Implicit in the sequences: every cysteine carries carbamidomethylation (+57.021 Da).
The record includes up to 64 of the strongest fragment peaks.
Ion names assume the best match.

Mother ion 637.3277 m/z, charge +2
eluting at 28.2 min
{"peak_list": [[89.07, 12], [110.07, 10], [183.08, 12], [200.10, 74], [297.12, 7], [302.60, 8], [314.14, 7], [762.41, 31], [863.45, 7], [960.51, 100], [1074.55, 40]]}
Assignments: 183.08 is b2-NH3, 200.10 is b2, 297.12 is b3-NH3, 314.14 is b3, 762.41 is y8, 863.45 is y9, 960.51 is y10, 1074.55 is y11
Shortlist:
1. AQNPTGASLTASR (confidence 0.90)
PTMs: none
Calculated monoisotopic mass: 1272.6422 Da
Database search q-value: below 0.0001
Observed mass: 1272.641 Da
Residues the ladder does not order: A1-Q2, G6-R13

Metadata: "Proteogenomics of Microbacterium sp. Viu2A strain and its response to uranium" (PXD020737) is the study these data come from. Sample from Microbacterium sp. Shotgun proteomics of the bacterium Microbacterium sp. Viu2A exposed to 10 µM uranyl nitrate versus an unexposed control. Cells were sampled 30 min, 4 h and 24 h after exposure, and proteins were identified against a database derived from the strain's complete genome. Experimental condition: strain: Viu2A. The protease used was trypsin. What were the spectra measured on? Q Exactive HF.